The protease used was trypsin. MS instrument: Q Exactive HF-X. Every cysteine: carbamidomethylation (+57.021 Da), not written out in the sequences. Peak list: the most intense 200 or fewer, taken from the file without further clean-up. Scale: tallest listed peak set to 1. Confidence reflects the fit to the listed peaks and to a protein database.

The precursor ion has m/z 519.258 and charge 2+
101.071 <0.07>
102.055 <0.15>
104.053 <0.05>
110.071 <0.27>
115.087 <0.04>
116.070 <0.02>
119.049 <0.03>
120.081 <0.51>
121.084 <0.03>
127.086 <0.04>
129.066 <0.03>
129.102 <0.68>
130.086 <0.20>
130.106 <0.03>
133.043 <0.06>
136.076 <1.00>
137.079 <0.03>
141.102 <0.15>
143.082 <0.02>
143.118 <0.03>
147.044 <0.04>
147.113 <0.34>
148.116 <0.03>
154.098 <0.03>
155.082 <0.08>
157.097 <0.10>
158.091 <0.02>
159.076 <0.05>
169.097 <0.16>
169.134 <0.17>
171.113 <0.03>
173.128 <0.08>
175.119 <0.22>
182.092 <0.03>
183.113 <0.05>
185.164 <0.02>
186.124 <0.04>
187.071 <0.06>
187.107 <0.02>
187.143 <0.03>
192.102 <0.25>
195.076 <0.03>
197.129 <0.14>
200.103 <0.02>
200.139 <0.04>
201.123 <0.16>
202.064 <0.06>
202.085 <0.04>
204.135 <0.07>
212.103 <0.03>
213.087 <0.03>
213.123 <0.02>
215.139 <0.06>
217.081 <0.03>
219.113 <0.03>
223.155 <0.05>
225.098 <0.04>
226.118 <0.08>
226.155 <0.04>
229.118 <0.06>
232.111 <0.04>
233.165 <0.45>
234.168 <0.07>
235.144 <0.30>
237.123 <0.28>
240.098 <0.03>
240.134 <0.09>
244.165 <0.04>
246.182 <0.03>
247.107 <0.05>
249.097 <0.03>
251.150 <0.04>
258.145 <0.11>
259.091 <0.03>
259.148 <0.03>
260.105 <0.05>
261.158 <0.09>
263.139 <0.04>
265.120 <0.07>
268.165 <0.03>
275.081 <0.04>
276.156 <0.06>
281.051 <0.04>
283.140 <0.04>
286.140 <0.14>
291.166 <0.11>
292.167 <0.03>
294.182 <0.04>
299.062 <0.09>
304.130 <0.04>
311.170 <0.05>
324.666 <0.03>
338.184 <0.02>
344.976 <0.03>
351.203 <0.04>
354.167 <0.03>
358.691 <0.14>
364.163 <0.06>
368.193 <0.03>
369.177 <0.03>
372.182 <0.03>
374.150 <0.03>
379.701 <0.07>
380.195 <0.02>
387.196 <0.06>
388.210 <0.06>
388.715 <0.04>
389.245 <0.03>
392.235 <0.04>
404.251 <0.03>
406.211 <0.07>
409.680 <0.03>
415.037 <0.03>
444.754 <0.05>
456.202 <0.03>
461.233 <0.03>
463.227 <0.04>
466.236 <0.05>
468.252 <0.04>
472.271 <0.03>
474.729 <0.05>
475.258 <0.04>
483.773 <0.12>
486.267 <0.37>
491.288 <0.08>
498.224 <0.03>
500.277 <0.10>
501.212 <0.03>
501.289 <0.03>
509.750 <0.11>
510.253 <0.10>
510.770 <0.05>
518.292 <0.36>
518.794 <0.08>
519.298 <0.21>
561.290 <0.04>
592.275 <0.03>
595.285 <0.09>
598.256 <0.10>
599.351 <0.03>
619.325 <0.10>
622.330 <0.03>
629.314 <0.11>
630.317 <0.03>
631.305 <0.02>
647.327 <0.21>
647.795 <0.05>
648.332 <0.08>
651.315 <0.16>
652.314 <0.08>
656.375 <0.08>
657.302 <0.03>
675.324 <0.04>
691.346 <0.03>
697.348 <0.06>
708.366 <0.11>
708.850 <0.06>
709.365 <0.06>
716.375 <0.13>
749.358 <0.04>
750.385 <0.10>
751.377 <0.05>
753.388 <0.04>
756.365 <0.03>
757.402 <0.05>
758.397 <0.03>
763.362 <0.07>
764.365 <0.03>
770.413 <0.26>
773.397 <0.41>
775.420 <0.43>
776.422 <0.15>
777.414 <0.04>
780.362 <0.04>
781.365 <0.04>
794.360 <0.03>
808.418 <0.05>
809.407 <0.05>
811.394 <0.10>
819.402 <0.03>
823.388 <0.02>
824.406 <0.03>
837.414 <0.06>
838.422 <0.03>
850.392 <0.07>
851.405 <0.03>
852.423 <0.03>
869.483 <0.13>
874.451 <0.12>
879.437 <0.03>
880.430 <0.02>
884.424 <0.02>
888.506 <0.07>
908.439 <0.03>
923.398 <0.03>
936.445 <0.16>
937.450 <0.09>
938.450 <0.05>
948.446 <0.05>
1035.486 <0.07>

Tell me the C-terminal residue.
Lysine (K).

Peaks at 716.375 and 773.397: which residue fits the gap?
Peak-to-peak difference 57.022; matches glycine (G), residue mass 57.021.

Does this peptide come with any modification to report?
None.

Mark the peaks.
147.113 (y1 +K); 294.182 (y2 +F); 351.203 (y3 +G); 716.375 (y6 +EHV); 358.691 (y6^2); 773.397 (y7 +G); 265.120 (b2 +TY); 129.102 (y1-H2O); 130.086 (y1-NH3); 756.365 (y7-NH3); 247.107 (b2-H2O); 304.130 (b3-H2O); 237.123 (a2); 102.055 (Imm-E); 110.071 (Imm-H); 120.081 (Imm-F); 136.076 (Imm-Y); 121.084 (Imm-F isotope); 130.106 (y1-H2O isotope); 137.079 (Imm-Y isotope); 148.116 (y1 isotope)

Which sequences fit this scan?
TYGEHVGFK
Posterior probability: 95%

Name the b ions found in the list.
b2.